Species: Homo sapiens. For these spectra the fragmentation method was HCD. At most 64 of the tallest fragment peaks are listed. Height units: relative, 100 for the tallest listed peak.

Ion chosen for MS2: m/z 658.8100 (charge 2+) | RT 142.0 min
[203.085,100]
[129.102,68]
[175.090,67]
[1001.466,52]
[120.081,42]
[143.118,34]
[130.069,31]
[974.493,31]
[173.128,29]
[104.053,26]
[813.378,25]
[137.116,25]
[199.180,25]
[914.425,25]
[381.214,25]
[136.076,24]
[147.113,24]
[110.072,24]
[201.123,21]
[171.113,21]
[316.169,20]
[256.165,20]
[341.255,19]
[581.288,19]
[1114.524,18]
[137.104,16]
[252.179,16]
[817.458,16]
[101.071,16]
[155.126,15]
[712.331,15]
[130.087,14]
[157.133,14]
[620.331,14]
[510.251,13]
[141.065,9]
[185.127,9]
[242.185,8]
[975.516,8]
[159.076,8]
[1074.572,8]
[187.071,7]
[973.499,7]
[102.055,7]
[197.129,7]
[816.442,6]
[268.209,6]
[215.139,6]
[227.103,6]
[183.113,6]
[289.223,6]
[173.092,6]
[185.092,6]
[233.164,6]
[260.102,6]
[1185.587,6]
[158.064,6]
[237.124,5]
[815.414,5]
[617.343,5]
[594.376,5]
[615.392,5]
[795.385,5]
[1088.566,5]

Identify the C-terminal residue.
K (lysine).

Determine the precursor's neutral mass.
1315.605 Da, i.e. (m/z − 1.00728) × 2.

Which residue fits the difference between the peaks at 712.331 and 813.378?
The match is threonine (T): gap 101.047, residue mass 101.048.

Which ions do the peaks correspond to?
147.113 is y1 +K, 381.214 is y3 +SF, 510.251 is y4 +E, 581.288 is y5 +A, 712.331 is y6 +M, 813.378 is y7 +T, 914.425 is y8 +T, 1001.466 is y9 +S, 1114.524 is y10 +L, 1185.587 is y11 +A, 203.085 is b2 +MA, 316.169 is b3 +L, 129.102 is y1-H2O, 130.087 is y1-NH3, 795.385 is y7-H2O, 175.090 is a2, 157.133 is int(AL-CO), 173.128 is int(LS-CO), 183.113 is int(LS-H2O), 185.127 is int(AL), 201.123 is int(LS), 102.055 is immonium E, 104.053 is immonium M, 120.081 is immonium F

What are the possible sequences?
#1 MALSTTMAESFK, 90%

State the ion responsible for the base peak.
The peak at m/z 203.085 comes from b2, that is, the first 2 residues (MA), charge 1+.

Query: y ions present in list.
y1, y3, y4, y5, y6, y7, y8, y9, y10 and y11.